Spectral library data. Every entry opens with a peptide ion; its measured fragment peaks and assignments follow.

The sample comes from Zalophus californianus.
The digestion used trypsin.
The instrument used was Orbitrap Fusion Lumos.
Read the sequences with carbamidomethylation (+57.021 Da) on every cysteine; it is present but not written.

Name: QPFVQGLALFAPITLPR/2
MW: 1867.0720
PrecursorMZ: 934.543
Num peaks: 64
101.07 4 a1
120.08 50 imm. F
129.10 8
136.08 12
159.09 7
175.12 6 y1
180.11 7
181.10 5
208.11 38 b2-18
209.09 7 b2-17
213.09 8
217.13 4 int PF-28
219.15 42 int FV-28
226.12 6 b2
228.14 5 int VQ
245.13 7 int PF
247.15 8 int FV
255.15 11 y2-17
272.17 20 y2
284.13 7
294.18 7 int PIT-18
299.17 6 int QGL
312.19 6 int PIT
328.17 14
355.18 10 b3-18
356.16 14 b3-17
373.19 12 b3
375.20 5 int FVQ
385.26 6 y3
401.03 7
407.27 5
426.25 6
427.24 33
433.18 9
454.25 12 b4-18
455.23 22 b4-17
472.26 8 b4
486.31 8 y4
582.31 7 b5-18
583.29 11 b5-17
623.29 5
640.31 44 b6-17
679.42 5 y6-17
696.44 41 y6
724.41 4
752.41 6 b7-18
753.40 8 b7-17
767.48 33 y7
821.36 5
823.45 8 b8-18
824.44 6 b8-17
914.55 54 y8
925.54 100 precursor-18^2
936.53 6 b9-18
1027.63 48 y9
1098.67 76 y10
1154.64 10 b11-18
1211.76 20 y11
1268.78 92 y12
1378.82 6 y13-18
1379.81 16 y13-17
1396.83 55 y13
1495.90 21 y14
1642.97 29 y15
P(correct): 99%

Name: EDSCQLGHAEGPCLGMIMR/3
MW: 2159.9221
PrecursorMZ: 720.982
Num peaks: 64
102.05 6 a1
110.07 16 imm. H
115.09 4
133.04 13 imm. C(cam)
155.08 5 int GP
167.09 5 int GH-28
175.12 16 y1
178.06 6
181.06 9
195.09 18 int GH
199.07 12
209.10 6 int HA
217.08 7 a2
227.07 14 b2-18
230.10 4 int PC-28
244.16 6
245.08 10 b2
248.07 6 int SC
258.09 6 int PC
266.12 9 int GHA
289.10 8 int CQ
289.13 7 y2-17
302.15 5 int LGM
306.16 7 y2
308.17 8 int LGH
313.11 13
314.10 8 b3-18
315.11 6 int GPC
331.13 6
365.11 6
379.21 4 int LGHA
391.21 5
395.17 9 int GHAE
419.24 6 y3
452.19 6
456.12 4
474.13 6 b4-18
489.24 5 y8^2
490.24 5
491.15 4 int DSCQ
508.25 5
550.28 11 y4
607.31 67 y5
650.29 12
675.33 7
676.31 9
686.32 7 y12^2
691.32 5
693.34 100
697.31 6
714.83 4 y13^2
826.89 8 y15-17^2
880.42 25 y7
909.36 6 b8-18
958.94 4 y17^2
977.48 21 y8
980.40 6 b9-18
1034.50 40 y9
1109.43 7 b10-18
1163.54 24 y10
1166.46 10 b11-18
1234.58 33 y11
1428.66 6 y13
1429.66 7 y13 M+1
P(correct): 99%

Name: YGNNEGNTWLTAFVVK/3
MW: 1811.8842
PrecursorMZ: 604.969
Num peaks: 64
110.07 3
120.08 22 imm. F
129.10 9 y1-18
130.07 24
130.09 7 y1-17
132.08 6
136.08 52 imm. Y
147.11 15 y1
159.09 100 imm. W
170.06 5
173.09 5 int TA
187.09 9
193.10 4 a2
201.12 5
219.11 5 int AF
219.15 4 int FV-28
221.09 6 b2
225.10 4
244.09 3 int NE
246.18 20 y2
247.15 5 int FV
260.14 5 int TW-28
268.17 7
275.14 3
288.14 5 int TW
318.18 8 int AFV
320.16 25 int TAF
335.14 4 b3
345.25 11 y3
391.24 5
401.22 5 int TWL
405.25 6
415.16 4 int GNNE
419.23 19 int TAFV
432.16 3 b4-17
433.25 7 int LTAF
449.18 4 b4
492.32 15 y4
514.30 4
516.18 3
518.30 5
532.32 7
533.20 3
561.20 5 b5-17
563.36 16 y5
578.22 7 b5
664.41 60 y6
715.24 4
732.26 7 b7-17
749.29 5 b7
759.48 6 y7-18
777.49 53 y7
788.30 3
789.31 3
798.28 4
799.27 3
815.30 8
816.29 11
832.32 7 b8-18
833.31 14 b8-17
850.34 8 b8
963.57 9 y8
1002.37 4
1019.39 4 b9-17
P(correct): 99%

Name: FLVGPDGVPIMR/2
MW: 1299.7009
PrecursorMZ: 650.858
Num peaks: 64
102.06 16
120.08 44 imm. F
127.09 4 int GP-28
129.10 21
155.08 2 int GP
175.12 10 y1
183.15 14 int PI-28
185.17 58 int LV-28
195.11 3
201.12 6
211.15 21 int PI
213.09 6 int PD
213.16 18 int LV
217.08 3
229.12 12
233.17 82 a2
241.08 7
245.08 14
259.09 7
261.16 59 b2
270.11 12 int GPD
276.17 8
289.13 5 y2-17
306.16 2 y2
310.21 12 int VPI
323.17 5
327.13 3 int GPDG
328.19 8 y6-17^2
339.24 3
341.18 7
358.16 11
369.18 7 int VGPD
392.15 7
398.21 11
408.19 3
426.20 7
438.31 5
439.26 11
442.74 13 y8^2
456.27 2
457.23 4
471.25 4 y9^2
497.28 2
499.27 14 y4-17
505.23 3
516.30 71 y4
567.35 4
568.30 12
604.30 3
615.37 6 y5
672.39 65 y6
696.40 6
730.38 3
787.42 21 y7
829.45 4
843.46 4
884.47 40 y8
923.48 2 y9-18
924.48 5
941.49 100 y9
943.53 3
958.49 3
1040.56 44 y10
1087.53 2
P(correct): 99%